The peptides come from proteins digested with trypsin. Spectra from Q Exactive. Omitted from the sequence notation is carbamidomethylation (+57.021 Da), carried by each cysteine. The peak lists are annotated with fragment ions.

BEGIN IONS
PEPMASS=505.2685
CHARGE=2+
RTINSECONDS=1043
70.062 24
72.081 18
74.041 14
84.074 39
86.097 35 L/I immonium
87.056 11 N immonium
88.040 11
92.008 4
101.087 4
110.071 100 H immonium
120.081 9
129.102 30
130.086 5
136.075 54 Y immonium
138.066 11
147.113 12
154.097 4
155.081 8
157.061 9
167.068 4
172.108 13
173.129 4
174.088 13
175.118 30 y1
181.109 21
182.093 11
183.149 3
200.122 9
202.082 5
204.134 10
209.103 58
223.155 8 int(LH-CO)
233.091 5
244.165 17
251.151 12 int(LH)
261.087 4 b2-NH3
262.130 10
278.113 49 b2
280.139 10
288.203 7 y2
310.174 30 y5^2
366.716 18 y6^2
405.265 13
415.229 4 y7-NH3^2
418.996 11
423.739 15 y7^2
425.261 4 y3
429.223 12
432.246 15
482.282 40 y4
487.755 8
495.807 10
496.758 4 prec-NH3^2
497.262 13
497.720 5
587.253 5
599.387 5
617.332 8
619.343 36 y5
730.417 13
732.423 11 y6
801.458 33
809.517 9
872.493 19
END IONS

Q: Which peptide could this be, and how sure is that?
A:
1. YNLHGHIR (near certain)
Probable co-eluting peptide: HAAINVAGTR, charge 2, m/z 505.28; its peaks: 209.103 [b2], 280.139 [b3], 617.332 [y6], 730.417 [y7], 801.458 [y8], 872.493 [y9]